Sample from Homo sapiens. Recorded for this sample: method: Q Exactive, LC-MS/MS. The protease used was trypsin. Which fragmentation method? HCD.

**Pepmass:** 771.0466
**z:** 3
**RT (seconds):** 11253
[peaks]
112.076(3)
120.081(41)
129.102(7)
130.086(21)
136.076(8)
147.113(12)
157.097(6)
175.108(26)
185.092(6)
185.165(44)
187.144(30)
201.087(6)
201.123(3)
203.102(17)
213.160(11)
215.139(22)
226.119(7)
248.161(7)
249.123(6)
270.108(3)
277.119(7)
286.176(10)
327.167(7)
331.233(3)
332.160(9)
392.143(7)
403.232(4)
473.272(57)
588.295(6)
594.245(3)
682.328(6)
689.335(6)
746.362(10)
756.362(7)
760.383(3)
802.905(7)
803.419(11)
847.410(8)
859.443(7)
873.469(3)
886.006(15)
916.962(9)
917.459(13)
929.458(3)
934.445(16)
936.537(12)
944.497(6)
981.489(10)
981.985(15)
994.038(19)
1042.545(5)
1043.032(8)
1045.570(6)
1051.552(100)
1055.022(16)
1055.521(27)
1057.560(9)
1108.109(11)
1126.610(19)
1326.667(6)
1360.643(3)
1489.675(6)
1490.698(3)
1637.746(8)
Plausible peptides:
1) TTFEDLIQRC(+57.02)LSSATDPQTK (0.99)
Molecular formula: C97H159N27O36S
Calculated mass: 2310.1162 Da
Mass error: +0.8 ppm
Share of listed intensity explained: 47%
Cleavages seen: 15 of 19
Source protein: Protein transport protein Sec31A (SEC31A, O94979)
Protein positions: 1121-1140
Observed mass: 2310.118 Da
Order not shown by the fragments: R9-L11, P17-Q18
Ions assigned: 120.081 is immonium F, 129.102 is y1-H2O, 130.086 is y1-NH3, 147.113 is y1, 175.108 is a2, 185.092 is b2-H2O, 203.102 is b2, 248.161 is y2, 327.167 is PQT internal, 332.160 is b3-H2O, 392.143 is FED internal, 473.272 is y4, 588.295 is y5, 594.245 is b5, 682.328 is y12^2, 689.335 is y6, 746.362 is y13^2, 760.383 is y7, 802.905 is y14^2, 847.410 is y8, 859.443 is y15^2, 916.962 is y16^2, 917.459 is y16^2 M+1, 934.445 is y9, 981.489 is y17^2, 981.985 is y17^2 M+1, 1055.022 is y18^2, 1055.521 is y18^2 M+1, 1360.643 is b11-NH3